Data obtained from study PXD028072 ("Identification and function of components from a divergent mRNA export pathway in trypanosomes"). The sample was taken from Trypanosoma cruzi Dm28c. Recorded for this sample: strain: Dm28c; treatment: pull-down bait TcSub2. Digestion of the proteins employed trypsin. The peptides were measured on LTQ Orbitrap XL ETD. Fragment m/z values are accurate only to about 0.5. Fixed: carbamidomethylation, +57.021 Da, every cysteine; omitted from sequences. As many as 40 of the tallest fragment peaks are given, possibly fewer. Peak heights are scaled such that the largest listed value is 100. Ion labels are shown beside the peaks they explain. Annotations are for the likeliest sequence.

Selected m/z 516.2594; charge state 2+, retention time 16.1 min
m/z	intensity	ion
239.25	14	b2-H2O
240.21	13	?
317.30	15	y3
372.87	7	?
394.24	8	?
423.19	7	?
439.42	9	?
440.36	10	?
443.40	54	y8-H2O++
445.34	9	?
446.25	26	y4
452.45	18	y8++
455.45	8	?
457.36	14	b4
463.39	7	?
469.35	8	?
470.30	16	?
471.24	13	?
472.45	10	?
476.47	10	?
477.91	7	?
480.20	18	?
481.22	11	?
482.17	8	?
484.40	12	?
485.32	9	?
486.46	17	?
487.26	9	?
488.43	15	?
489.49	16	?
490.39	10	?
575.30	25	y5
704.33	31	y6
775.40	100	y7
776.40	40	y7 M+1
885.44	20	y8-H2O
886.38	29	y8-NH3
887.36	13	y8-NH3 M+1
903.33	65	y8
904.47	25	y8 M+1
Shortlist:
1. KQAEEEAAR (0.99)
PTMs: none
Molecular formula: C41H70N14O17
Monoisotopic mass: 1030.5043 Da
Precursor mass error: -0.1 ppm
Matched intensity: 65%
Backbone bonds with an ion: 6 of 8